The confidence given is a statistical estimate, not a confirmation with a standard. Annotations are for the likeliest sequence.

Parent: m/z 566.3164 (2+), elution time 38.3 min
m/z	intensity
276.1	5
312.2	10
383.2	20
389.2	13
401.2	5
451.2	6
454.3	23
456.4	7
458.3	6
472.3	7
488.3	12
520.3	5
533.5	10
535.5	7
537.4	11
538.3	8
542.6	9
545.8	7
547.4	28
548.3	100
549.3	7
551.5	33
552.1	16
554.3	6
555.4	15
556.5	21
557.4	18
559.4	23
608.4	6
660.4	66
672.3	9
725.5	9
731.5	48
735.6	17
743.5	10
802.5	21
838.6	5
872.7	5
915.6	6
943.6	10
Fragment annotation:
276.1 → y2+
312.2 → b3-H2O+
383.2 → b4-H2O+
389.2 → y3+
401.2 → b4+
454.3 → b5-H2O+
458.3 → y9++
472.3 → b5+
488.3 → y4+
555.4 → b6-H2O+
559.4 → y5+
660.4 → y6+
725.5 → b8-H2O+
731.5 → y7+
743.5 → b8+
802.5 → y8+
838.6 → b9-H2O+
915.6 → y9+
Best match: ESLAATAVIEK
Estimated confidence: 99%
Could also be: none
Modifications: none
Precursor error: -0.1 ppm
Matched intensity: 47%
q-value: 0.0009
Protein match: Glycerophosphoryl diester phosphodiesterase (SAMN02745229_02764, A0A1M5ZW82)
Residues the ladder does not order: E1-S2, E10-K11

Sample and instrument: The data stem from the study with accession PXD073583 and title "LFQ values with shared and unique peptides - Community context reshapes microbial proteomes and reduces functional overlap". The digestion used trypsin. Fragment ions were generated by CID. MS2 resolution: low (0.5 m/z tolerance).